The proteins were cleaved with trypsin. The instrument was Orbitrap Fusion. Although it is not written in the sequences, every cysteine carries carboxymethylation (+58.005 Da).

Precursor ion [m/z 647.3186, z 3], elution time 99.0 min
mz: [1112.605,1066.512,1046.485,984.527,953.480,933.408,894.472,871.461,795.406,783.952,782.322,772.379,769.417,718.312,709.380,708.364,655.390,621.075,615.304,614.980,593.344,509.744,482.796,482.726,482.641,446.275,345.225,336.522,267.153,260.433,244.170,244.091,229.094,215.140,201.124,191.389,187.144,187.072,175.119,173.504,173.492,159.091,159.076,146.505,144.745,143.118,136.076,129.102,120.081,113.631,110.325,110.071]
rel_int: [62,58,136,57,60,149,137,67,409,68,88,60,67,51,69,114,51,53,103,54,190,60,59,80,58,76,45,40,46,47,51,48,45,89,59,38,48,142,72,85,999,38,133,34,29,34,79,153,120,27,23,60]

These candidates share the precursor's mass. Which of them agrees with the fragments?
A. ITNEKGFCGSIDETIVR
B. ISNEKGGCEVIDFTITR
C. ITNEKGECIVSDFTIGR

Pick C, ITNEKGECIVSDFTIGR. Matched b and y ion counts: 2 for A, 2 for B and 11 for C.

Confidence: firm, 99%
Peaks accounted for: 795.406 y7, 593.344 y5, 933.408 b8, 894.472 y8, 1046.485 b9, 120.081 Imm-F, 708.364 y6, 215.140 b2, 446.275 y4, 175.119 y1, 772.379 b7, 187.144 a2, 345.225 y3